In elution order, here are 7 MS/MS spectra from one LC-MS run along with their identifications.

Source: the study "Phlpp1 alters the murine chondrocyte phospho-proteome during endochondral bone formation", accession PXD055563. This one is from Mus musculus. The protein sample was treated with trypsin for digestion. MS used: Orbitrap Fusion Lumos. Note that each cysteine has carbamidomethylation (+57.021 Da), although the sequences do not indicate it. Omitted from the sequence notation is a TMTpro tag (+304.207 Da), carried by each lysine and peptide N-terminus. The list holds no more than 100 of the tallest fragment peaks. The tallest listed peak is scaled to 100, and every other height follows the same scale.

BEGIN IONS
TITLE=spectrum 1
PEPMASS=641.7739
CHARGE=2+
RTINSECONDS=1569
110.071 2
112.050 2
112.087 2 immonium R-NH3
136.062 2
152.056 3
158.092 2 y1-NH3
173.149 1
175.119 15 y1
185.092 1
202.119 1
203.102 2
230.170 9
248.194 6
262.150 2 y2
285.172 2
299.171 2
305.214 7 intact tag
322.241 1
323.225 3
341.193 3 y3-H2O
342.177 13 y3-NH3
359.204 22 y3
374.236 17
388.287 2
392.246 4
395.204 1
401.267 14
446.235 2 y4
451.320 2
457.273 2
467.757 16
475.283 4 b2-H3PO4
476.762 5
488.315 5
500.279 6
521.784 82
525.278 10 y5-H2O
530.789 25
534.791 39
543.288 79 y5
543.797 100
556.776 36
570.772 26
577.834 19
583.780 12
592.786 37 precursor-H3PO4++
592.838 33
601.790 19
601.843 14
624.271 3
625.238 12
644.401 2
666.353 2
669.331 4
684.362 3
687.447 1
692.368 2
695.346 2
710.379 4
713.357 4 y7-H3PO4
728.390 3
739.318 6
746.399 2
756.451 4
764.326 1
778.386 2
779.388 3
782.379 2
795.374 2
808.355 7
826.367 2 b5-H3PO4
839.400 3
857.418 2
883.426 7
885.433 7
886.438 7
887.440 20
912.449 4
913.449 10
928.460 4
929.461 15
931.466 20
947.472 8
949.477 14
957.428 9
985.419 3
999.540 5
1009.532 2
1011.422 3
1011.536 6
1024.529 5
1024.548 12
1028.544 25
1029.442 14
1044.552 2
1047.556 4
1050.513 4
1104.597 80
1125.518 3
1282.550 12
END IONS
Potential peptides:
  S(ph)TS(ph)PSPSR	strong
  ST(ph)S(ph)PSPSR	very weak
Modifications: phosphorylation on S1 and phosphorylation on S3
Monoisotopic mass: 1281.5328 Da
Bond coverage: 5 of 7
Neutral mass: 1281.533 Da

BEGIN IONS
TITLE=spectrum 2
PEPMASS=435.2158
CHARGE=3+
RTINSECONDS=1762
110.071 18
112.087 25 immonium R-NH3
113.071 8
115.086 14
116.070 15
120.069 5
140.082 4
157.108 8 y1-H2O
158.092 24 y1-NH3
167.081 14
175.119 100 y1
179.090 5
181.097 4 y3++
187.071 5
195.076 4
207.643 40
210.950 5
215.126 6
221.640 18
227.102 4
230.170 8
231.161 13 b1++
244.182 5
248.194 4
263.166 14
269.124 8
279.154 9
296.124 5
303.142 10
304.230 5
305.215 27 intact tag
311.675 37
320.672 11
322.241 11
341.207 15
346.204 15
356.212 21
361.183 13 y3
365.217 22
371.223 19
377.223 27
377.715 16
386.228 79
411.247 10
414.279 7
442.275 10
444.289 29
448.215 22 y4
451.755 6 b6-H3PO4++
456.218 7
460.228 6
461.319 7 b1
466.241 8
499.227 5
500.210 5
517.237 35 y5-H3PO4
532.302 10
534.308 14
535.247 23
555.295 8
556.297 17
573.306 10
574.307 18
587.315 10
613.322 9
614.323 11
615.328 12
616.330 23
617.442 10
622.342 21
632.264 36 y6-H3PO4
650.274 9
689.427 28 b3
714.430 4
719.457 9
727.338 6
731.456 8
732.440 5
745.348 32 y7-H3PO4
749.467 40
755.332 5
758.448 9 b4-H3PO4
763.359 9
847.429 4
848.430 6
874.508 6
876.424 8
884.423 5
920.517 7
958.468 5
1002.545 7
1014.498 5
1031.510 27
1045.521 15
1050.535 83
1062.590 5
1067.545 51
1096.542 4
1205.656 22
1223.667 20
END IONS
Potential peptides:
  RLDS(ph)SGER	strong
Modifications: phosphorylation on S4
Monoisotopic mass: 1302.6254 Da
Bond coverage: 5 of 7
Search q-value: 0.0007
Neutral mass: 1302.626 Da

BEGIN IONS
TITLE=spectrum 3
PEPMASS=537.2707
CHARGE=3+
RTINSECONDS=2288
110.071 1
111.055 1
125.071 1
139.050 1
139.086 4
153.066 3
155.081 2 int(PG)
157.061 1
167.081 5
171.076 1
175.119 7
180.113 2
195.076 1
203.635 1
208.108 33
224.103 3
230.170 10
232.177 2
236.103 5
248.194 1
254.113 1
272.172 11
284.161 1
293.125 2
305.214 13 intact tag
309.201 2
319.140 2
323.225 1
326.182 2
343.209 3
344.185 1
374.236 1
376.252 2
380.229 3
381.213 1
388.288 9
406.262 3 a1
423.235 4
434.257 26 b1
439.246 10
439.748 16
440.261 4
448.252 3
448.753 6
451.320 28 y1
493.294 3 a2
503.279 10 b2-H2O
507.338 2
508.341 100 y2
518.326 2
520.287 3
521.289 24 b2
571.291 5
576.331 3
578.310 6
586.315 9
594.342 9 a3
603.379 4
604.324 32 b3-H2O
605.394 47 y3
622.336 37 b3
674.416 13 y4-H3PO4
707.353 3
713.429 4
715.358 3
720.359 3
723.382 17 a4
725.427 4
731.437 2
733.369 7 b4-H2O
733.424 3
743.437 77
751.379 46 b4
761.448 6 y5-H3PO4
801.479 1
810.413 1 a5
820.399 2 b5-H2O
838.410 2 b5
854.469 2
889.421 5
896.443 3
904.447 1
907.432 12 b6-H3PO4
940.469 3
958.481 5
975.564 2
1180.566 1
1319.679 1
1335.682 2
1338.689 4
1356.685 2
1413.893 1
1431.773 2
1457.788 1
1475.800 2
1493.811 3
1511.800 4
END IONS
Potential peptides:
  ESTESS(ph)PGK	very strong
Modifications: phosphorylation on S6
Monoisotopic mass: 1608.7893 Da
Bond coverage: 8 of 8
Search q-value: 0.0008
Neutral mass: 1608.790 Da

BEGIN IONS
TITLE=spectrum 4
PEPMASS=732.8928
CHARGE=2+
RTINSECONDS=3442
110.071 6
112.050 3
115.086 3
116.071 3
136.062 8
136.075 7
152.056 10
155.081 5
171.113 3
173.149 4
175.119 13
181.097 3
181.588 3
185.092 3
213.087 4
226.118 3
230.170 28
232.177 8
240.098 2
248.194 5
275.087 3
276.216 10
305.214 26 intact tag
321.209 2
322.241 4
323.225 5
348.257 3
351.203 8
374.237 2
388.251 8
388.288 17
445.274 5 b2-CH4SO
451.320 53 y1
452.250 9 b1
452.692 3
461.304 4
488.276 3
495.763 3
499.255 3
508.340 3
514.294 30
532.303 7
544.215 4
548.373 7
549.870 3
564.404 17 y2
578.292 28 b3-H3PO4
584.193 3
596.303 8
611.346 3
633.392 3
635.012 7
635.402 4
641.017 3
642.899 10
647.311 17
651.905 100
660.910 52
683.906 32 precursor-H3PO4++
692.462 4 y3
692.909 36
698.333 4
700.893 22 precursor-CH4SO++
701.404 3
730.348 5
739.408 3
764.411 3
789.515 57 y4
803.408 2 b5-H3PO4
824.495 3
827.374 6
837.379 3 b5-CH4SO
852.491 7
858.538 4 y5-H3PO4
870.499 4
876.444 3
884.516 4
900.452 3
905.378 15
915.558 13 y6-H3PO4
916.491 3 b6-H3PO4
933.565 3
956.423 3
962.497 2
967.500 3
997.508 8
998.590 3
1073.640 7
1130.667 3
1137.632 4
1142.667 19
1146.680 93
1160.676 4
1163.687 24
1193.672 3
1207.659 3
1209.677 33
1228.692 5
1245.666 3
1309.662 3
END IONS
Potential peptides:
  M(ox)GS(ph)PQLK	very strong
Modifications: oxidation on M1 and phosphorylation on S3
Monoisotopic mass: 1463.7704 Da
Bond coverage: 5 of 6
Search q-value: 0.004
Neutral mass: 1463.771 Da

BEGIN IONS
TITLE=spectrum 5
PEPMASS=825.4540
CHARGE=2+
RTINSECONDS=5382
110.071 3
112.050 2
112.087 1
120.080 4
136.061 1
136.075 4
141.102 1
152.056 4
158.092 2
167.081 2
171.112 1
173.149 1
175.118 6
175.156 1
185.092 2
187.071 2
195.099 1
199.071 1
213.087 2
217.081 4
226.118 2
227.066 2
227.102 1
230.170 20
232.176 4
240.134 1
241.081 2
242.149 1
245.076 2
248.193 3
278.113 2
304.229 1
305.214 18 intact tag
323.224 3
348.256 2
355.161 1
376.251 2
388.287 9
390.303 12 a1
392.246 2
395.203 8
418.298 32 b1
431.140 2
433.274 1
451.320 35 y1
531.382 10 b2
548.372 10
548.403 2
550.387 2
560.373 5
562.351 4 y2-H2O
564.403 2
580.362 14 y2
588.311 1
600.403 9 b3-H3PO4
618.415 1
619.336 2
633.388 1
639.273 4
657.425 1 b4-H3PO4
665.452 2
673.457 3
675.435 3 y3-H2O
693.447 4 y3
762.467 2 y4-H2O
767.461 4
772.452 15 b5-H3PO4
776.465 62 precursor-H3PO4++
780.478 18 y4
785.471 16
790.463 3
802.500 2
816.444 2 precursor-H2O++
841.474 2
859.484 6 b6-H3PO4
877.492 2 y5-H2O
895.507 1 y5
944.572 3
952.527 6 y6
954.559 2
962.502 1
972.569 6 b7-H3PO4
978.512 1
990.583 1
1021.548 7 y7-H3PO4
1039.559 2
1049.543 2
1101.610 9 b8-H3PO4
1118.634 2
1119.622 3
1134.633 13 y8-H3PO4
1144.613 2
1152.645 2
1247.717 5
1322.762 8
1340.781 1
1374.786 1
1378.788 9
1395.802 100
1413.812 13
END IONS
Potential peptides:
  LLS(ph)GDSIEK	very strong
Modifications: phosphorylation on S3
Monoisotopic mass: 1648.8934 Da
Bond coverage: 8 of 8
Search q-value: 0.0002
Neutral mass: 1648.893 Da

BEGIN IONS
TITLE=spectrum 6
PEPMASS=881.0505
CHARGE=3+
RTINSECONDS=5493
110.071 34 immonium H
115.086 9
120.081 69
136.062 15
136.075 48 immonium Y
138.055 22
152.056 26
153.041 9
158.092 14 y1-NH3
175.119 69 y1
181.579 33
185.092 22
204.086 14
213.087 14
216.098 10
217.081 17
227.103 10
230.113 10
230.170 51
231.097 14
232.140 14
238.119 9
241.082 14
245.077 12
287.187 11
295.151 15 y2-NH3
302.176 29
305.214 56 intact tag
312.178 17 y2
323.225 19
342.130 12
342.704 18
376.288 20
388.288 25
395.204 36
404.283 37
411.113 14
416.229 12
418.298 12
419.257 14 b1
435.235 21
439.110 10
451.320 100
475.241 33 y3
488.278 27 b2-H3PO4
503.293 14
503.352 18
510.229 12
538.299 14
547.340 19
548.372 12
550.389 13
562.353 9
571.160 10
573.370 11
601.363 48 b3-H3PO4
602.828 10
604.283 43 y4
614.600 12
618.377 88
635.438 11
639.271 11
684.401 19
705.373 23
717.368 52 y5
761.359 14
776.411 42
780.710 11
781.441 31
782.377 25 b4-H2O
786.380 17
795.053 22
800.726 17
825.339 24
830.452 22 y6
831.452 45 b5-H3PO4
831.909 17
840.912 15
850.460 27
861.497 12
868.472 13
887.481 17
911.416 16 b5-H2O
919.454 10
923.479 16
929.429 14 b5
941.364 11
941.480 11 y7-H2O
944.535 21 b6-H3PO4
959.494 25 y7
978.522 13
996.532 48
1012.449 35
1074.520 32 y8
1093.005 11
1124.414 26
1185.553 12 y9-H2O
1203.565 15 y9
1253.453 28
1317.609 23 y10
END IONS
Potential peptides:
  NS(ph)ITEIS(ph)DNEDELLEYHR	very strong
Modifications: phosphorylation on S2 and phosphorylation on S7
Monoisotopic mass: 2640.1318 Da
Bond coverage: 12 of 17
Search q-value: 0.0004
Neutral mass: 2640.130 Da

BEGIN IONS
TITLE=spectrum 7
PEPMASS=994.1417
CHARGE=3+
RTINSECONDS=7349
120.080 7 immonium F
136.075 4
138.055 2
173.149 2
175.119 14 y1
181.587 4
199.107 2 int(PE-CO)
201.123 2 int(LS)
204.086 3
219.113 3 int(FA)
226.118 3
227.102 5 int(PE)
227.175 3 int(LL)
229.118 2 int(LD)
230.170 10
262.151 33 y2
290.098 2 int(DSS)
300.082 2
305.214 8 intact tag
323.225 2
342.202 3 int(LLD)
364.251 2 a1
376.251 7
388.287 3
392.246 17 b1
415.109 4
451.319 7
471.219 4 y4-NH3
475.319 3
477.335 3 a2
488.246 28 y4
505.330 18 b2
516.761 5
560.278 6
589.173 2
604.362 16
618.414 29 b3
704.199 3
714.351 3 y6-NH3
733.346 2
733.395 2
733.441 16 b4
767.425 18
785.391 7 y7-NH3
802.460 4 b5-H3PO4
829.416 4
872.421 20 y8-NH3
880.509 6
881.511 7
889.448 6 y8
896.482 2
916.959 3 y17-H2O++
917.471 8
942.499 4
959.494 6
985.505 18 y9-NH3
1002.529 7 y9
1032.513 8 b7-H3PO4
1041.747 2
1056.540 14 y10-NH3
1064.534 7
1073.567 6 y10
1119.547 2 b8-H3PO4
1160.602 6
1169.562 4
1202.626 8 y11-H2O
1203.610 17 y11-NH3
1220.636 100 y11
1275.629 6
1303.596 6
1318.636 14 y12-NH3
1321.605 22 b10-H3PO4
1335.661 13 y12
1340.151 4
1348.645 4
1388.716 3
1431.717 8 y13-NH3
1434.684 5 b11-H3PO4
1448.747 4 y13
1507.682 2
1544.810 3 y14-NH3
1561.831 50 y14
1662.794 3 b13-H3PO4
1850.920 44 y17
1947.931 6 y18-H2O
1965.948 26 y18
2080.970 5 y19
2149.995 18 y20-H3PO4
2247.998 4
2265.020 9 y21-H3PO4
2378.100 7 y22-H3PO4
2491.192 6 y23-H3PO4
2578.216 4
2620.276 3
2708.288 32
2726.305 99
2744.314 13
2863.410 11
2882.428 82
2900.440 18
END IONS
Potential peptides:
  SLLDS(ph)DDSSDLLDFALSASRPESR	very strong
Modifications: phosphorylation on S5
Monoisotopic mass: 2979.4035 Da
Bond coverage: 17 of 23
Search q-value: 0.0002
Neutral mass: 2979.403 Da